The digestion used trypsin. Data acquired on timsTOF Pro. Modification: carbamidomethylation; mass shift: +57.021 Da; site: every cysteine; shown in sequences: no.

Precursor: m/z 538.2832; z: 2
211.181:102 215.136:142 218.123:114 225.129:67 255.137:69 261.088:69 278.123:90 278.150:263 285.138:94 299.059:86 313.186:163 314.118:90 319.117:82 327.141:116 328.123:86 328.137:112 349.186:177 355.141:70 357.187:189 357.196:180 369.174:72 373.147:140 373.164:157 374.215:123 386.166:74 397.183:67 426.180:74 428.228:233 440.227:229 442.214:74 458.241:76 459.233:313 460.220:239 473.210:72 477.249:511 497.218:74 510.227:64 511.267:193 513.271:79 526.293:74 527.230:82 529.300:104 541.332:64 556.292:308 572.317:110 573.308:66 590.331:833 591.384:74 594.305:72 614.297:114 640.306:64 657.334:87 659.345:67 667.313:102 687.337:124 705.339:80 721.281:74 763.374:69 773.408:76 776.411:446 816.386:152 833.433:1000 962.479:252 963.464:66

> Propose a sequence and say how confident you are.
1. LEGWLQAMK 0.99

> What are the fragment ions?
* 833.43 = y7
* 590.33 = y5
* 477.25 = y4
* 776.41 = y6
* 278.15 = y2
* 962.48 = y8
* 460.22 = y4-NH3
* 428.23 = internal WLQ
* 349.19 = y3
* 313.19 = internal LQA
* 215.14 = a2
* 573.31 = y5-NH3